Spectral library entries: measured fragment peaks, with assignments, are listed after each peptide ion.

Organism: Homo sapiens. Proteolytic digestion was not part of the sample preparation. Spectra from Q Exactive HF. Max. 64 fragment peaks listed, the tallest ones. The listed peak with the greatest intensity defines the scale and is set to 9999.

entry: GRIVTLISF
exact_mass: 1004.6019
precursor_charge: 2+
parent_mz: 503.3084
peak_list:
  70.066: 733
  72.081: 709  # imm(V)
  83.685: 649
  86.097: 6562  # imm(L/I)
  89.060: 1639
  95.086: 161
  97.065: 336
  109.065: 289
  118.086: 292
  120.081: 3105  # imm(F)
  123.081: 507
  129.102: 663
  130.746: 314
  130.756: 743
  130.771: 278
  133.086: 1438
  139.075: 173
  149.045: 300
  153.091: 165
  166.086: 5869  # y1
  167.055: 477
  169.086: 351
  175.107: 647
  177.112: 484
  185.165: 133
  200.139: 422
  201.123: 702  # int(VT)
  207.113: 823
  227.175: 133  # int(LI)
  228.134: 184
  235.107: 657  # y2-H2O
  253.118: 6528  # y2
  299.061: 1642
  306.711: 185
  344.977: 178
  371.229: 144
  375.203: 213
  415.036: 373
  420.768: 190  # b8++
  426.282: 211  # b4
  467.170: 186
  485.179: 489
  485.216: 550
  485.252: 138
  494.305: 157  # prec-H2O++
  509.318: 165  # b5-H2O
  523.025: 226
  527.331: 769  # b5
  568.392: 167
  596.391: 981
  612.419: 2358  # a6
  622.404: 233  # b6-H2O
  639.428: 260
  640.413: 9999  # b6
  725.502: 3982  # a7
  753.496: 6464  # b7
  767.308: 133
  812.530: 467  # a8
  815.084: 138
  822.517: 471  # b8-H2O
  840.530: 1680  # b8
  881.106: 156
  967.643: 150
  1037.006: 168
How sure: probable

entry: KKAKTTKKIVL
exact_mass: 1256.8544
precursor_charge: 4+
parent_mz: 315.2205
peak_list:
  97.065: 176
  110.072: 642
  111.044: 164
  120.081: 376
  129.102: 3908  # b2++
  130.741: 207
  130.751: 965
  130.762: 540
  132.102: 2798  # y1
  157.097: 170
  169.086: 191
  185.165: 217
  205.065: 178
  220.155: 228  # b4-NH3++
  231.171: 193  # y2
  237.112: 244
  240.171: 224  # b2-NH3
  241.065: 204
  243.081: 758
  251.087: 218
  253.065: 223
  260.187: 271
  269.097: 563
  271.112: 492
  297.056: 463
  297.093: 1025
  378.764: 207
  393.764: 287  # b7++
  416.730: 149
  421.794: 192
  429.285: 154  # int(KAKT)
  439.302: 266  # b4-NH3
  440.290: 148
  449.297: 696  # b8-NH3++
  476.837: 154
  477.329: 285
  486.344: 216
  491.327: 184
  491.840: 309
  496.834: 254
  499.840: 169
  500.352: 153
  514.352: 528  # b9++
  523.020: 237
  530.329: 169
  613.351: 532
  631.233: 414
  658.425: 369  # b6
  769.495: 181  # b7-NH3
  786.518: 240  # b7
  881.591: 347
  914.615: 338  # b8
  961.850: 178
  970.677: 1182
  982.676: 1887
  1010.675: 1008  # b9-NH3
  1050.736: 983
  1064.727: 1442
  1081.742: 9999
  1098.770: 2057
  1109.739: 1749  # b10-NH3
  1149.804: 5078
  1194.828: 1304
  1275.706: 206
How sure: confident

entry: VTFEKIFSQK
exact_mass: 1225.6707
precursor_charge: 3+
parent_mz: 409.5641
peak_list:
  86.097: 868  # imm(L/I)
  97.065: 577
  100.113: 288
  111.044: 299
  120.081: 1931  # imm(F)
  121.101: 291
  123.081: 977
  128.107: 1227
  130.086: 527  # y1-NH3
  130.734: 607
  130.741: 425
  130.748: 989
  130.758: 625
  139.076: 325
  147.113: 943  # y1
  149.096: 305
  151.076: 305
  155.010: 1023
  155.070: 320
  158.097: 681
  169.086: 625
  173.128: 1729  # a2
  176.107: 1219
  194.118: 983
  201.124: 1030  # b2
  208.944: 306
  221.117: 363
  221.128: 3060
  240.134: 839
  249.123: 2002
  250.144: 735
  253.228: 694
  257.197: 2751
  261.164: 882
  263.128: 261
  268.154: 8156
  321.168: 335
  330.110: 712
  333.133: 623
  345.170: 859
  347.147: 339
  348.120: 9999
  349.163: 299
  351.144: 324
  362.203: 468  # y3
  363.142: 316
  363.180: 379
  366.131: 5737
  373.128: 361
  373.163: 782
  375.729: 360  # y6++
  391.137: 1000
  391.172: 1848
  391.205: 278
  509.272: 2180  # y4
  513.783: 1633  # y8++
  522.968: 272
  604.343: 939  # y5-H2O
  622.355: 2068  # y5
  733.427: 291  # y6-NH3
  750.449: 2212  # y6
  819.597: 380
  879.496: 2282  # y7
  1127.610: 2839  # y9
How sure: confident